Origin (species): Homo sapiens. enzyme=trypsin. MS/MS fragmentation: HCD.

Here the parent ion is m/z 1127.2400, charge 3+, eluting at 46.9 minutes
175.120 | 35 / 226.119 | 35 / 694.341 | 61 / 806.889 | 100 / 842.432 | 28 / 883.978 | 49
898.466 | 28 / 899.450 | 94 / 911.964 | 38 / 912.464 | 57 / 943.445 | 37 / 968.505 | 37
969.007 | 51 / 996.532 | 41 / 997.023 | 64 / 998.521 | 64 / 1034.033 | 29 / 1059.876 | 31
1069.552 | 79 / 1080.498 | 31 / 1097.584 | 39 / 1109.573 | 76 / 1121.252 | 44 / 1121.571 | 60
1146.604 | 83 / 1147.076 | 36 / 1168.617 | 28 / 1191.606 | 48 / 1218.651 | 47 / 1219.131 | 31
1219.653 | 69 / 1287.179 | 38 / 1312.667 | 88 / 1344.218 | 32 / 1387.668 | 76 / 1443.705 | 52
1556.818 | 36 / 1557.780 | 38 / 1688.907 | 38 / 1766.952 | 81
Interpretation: MASQFQIHHLGHPQPILMGSVAVGSGLSWHR with an M+1 precursor (probable)
Chemical formula: C151H232N46O39S2
Monoisotopic mass: 3377.7026 Da
Source protein: Nucleoporin Nup37 (NUP37, Q8NFH4)
Measured neutral mass: 3378.698 Da (M+1 peak)
Order not fixed by the main ion series: M1-I7, L10-H12, P13-Q14, P15-I16, G19-S20, S25-H30
Peak labels:
175.120  y1 +R
842.432  y7
899.450  y8 +G
998.521  y9 +V
1069.552  y10 +A
1168.617  y11 +V
1312.667  y13 +GS
1443.705  y14 +M
1556.818  y15 +L
1766.952  y17 +PI
883.978  y17++
996.532  y19++ +PQ
1218.651  y23++
1287.179  y24++ +H
943.445  b8
1080.498  b9 +H
1387.668  b12 +LGH
694.341  b12++
806.889  b14++ +PQ
911.964  b16++ +PI
968.505  b17++ +L
1034.033  b18++ +M
1147.076  b21-NH3++
1121.252  prec-NH3+++
226.119  internal PQ
912.464  b16++ M+1
969.007  b17++ M+1